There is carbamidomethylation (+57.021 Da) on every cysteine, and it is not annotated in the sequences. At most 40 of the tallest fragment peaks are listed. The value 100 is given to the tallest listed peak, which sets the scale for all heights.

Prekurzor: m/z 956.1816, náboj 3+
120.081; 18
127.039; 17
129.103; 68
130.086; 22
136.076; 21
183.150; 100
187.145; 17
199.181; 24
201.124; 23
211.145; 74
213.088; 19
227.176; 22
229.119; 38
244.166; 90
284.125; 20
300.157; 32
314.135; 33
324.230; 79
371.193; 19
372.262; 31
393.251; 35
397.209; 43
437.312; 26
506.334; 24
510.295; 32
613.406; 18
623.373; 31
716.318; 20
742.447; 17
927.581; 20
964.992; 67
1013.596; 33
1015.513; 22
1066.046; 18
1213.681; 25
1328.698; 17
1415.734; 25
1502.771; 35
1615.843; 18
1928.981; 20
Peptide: LDAPILLTTPDTLSSDAESAIEQLKPK (firm, 99%)
Theoretical neutral mass: 2865.5223 Da
Precursor error: +0.2 ppm
Matched intensity: 87%
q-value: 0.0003
Order not shown by the fragments: L1-D2, P10-T12, A17-E18, S19-I21, Q23-L24, P26-K27
Fragment annotation: y2 +PK (244.166) | y3 +K (372.262) | y5 +QL (613.406) | y6 +E (742.447) | y9 +SAI (1013.596) | y11 +AE (1213.681) | y12 +D (1328.698) | y13 +S (1415.734) | y14 +S (1502.771) | y15 +L (1615.843) | y18 +PDT (1928.981) | y18++ (964.992) | y19++ +T (1015.513) | y20++ +T (1066.046) | b2 +LD (229.119) | b3 +A (300.157) | b4 +P (397.209) | b5 +I (510.295) | b6 +L (623.373) | y1-H2O (129.103) | y1-NH3 (130.086) | a2 (201.124) | PI-CO internal (183.150) | IL-CO internal (199.181) | PI internal (211.145) | PD internal (213.088) | IL internal (227.176) | DAP internal (284.125) | TPD internal (314.135) | PIL internal (324.230) | IEQ internal (371.193) | PILL internal (437.312)

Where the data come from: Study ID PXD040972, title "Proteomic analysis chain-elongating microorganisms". Experimental condition: organism: Clostridium kluyveri-dominated enrichment culture; material: cell pellet; medium: mineral medium. The digest was prepared with trypsin. The fragmentation method was HCD, and the measurements were made on Q Exactive.